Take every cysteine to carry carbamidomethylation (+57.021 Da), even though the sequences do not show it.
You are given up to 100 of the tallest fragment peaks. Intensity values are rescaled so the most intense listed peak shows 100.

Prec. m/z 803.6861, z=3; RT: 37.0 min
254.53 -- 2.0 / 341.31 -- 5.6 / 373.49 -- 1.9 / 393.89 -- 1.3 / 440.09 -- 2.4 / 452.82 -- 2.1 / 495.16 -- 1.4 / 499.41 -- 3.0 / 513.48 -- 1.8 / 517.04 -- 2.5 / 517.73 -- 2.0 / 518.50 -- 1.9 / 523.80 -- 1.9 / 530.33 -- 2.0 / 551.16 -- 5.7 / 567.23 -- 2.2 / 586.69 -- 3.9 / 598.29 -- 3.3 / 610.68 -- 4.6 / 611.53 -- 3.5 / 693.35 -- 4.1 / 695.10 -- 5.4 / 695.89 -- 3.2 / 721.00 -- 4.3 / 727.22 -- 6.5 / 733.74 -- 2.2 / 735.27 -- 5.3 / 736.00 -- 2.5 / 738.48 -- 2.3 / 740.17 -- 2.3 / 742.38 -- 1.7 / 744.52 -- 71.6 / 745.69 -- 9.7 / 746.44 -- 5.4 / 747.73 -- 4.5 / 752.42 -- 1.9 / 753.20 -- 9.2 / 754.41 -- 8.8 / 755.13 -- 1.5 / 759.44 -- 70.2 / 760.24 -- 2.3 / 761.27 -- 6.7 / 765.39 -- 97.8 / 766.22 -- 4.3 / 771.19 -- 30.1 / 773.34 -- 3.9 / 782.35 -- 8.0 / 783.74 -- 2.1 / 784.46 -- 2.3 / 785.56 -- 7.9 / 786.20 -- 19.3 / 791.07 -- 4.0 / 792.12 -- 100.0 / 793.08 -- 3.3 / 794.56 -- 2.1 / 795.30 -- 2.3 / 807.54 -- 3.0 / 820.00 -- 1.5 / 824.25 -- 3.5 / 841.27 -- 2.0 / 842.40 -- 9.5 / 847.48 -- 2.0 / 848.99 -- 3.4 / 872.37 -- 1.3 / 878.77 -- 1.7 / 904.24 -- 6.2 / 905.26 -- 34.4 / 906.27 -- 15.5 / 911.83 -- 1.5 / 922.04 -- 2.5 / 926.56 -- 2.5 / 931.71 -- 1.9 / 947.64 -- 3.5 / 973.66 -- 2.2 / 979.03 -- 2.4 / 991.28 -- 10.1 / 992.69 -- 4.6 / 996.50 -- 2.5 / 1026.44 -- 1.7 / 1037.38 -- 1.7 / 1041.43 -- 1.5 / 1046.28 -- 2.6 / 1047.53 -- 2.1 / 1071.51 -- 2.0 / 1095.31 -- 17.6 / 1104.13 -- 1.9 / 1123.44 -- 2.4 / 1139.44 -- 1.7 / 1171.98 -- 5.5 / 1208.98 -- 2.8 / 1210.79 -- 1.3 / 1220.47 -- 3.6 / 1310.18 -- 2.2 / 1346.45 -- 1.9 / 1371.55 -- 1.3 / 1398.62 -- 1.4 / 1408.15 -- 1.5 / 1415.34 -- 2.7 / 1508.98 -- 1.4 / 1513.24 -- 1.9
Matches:
1) QGGRCS(ph)PVPGLSSS(ph)PSGSPLHGK	75%
2) QGGRCS(ph)PVPGLSSSPSGS(ph)PLHGK	15%
Same sequence; the site is what is uncertain.
Protein: BCAS3 microtubule associated cell migration factor (Bcas3, Q8CCN5)
Protein's organism: Mus musculus
Assignments for the leading candidate:
  744.52 y15^2
  905.26 b8-NH3
  771.19 p-H3PO4^3
  1095.31 b21-NH3^2
  906.27 b8-NH3 M+1
  991.28 a9
  842.40 y17^2
  782.35 y8
  904.24 b8-H2O
  551.16 y5
  610.68 y12^2
  1220.47 y12
  824.25 b8-H3PO4
  1046.28 y10
  567.23 y11^2

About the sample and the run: This sample is of Mus musculus origin. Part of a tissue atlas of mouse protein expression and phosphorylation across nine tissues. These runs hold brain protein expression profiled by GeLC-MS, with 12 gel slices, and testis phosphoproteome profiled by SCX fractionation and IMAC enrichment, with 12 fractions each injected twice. Sample details: run type: fraction series; material: testis; extract: phosphopeptides, SCX-IMAC enrichment; fraction: 9. For digestion, trypsin was used. MS/MS on LTQ Orbitrap, fragmentation by CID. The fragment scans are low resolution (about ±0.5 m/z).